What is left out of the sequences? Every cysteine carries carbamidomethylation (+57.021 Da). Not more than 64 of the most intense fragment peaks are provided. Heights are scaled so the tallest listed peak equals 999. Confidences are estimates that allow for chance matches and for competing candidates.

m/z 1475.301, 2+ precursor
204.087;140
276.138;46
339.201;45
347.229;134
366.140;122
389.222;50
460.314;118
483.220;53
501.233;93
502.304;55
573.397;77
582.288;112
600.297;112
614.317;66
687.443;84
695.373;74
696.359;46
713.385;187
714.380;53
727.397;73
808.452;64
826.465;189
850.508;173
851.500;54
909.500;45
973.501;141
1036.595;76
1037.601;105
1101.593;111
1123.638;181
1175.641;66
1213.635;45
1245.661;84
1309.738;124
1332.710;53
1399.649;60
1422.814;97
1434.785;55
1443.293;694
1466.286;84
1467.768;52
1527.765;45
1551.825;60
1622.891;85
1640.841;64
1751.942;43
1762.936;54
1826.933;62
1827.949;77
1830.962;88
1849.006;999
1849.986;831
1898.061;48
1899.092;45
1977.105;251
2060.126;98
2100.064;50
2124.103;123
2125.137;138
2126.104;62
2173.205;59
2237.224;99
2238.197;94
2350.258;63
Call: AVDQSVLLM[Oxidation]KPEAELSVSSVYNLLTVK (prob. 0.99)
PTMs: oxidation on M9
Calculated mass: 2948.5780 Da
Share of listed intensity explained: 84%
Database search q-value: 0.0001
From protein: Pregnancy zone protein (PZP, P20742)
Protein positions: 595-621
Organism: Homo sapiens
Precursor neutral mass: 2948.587 Da
Fragment ions: 347.229 y3 | 460.314 y4 | 573.397 y5 | 687.443 y6 | 850.508 y7 | 1036.595 y9 | 1123.638 y10 | 1309.738 y12 | 1422.814 y13 | 1622.891 y15 | 1751.942 y16 | 1849.006 y17 | 1977.105 y18 | 2124.103 y19 | 2237.224 y20 | 2350.258 y21 | 1175.641 y21^2+ | 1332.710 y24^2+ | 501.233 b5 | 600.297 b6 | 713.385 b7 | 826.465 b8 | 973.501 b9 | 1101.593 b10 | 1527.765 b14 | 1640.841 b15 | 1826.933 b17 | 2100.064 b20 | 1245.661 b23^2+ | 1830.962 y17-H2O | 2060.126 y19-CH4SO | 2173.205 y20-CH4SO | 483.220 b5-H2O | 582.288 b6-H2O | 695.373 b7-H2O | 696.359 b7-NH3 | 808.452 b8-H2O | 909.500 b9-CH4SO | 1037.601 b10-CH4SO | 1849.986 b18-CH4SO | 1443.293 parent-CH4SO^2+ | 1466.286 parent-H2O^2+ | 276.138 int. M[Oxidation]K | 389.222 int. LM[Oxidation]K | 502.304 int. LLM[Oxidation]K | 1827.949 b17 isotope

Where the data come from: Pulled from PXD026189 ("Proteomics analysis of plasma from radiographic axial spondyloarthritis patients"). organism=Homo sapiens. Sample conditions: material: depleted plasma; treatment: adalimumab; clinical group: axial spondyloarthritis, responder. enzyme=trypsin. Measurements were performed with Q Exactive HF as the instrument.